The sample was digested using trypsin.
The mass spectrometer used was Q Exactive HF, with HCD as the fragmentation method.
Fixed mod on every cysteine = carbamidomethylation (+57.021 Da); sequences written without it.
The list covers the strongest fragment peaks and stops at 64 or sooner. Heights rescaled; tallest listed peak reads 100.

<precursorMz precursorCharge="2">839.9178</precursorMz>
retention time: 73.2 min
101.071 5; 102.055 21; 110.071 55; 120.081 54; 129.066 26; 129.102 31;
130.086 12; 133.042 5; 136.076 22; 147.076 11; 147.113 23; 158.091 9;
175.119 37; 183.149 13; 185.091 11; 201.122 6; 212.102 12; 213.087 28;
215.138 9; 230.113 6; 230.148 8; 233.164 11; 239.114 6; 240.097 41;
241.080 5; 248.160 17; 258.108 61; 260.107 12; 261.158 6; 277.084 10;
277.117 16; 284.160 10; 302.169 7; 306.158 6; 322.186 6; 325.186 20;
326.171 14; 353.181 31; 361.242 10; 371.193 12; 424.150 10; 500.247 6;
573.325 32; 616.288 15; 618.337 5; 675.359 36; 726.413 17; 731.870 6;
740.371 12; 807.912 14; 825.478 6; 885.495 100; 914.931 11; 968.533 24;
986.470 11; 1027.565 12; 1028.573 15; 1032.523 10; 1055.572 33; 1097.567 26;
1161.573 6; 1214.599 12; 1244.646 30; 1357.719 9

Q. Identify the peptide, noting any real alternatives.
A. EQIFEM(ox)PIGGAAIMR (confidence 99%)

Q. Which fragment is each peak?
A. y(1) 175.119 | y(2) 306.158 | y(6) 618.337 | y(7) 675.359 | y(9) 885.495 | y(10) 1032.523 | y(11) 1161.573 | b(2) 258.108 | b(3) 371.193 | y(1)-NH3 158.091 | y(10)-CH4SO 968.533 | y(11)-CH4SO 1097.567 | y(12)-CH4SO 1244.646 | y(13)-CH4SO 1357.719 | b(2)-H2O 240.097 | b(2)-NH3 241.080 | b(3)-H2O 353.181 | b(4)-H2O 500.247 | b(8)-H2O 986.470 | a(1) 102.055 | a(2) 230.113 | prec-CH4SO^2 807.912 | int. PIGG 325.186 | int. FEM(ox) 424.150 | Q immonium 101.071 | F immonium 120.081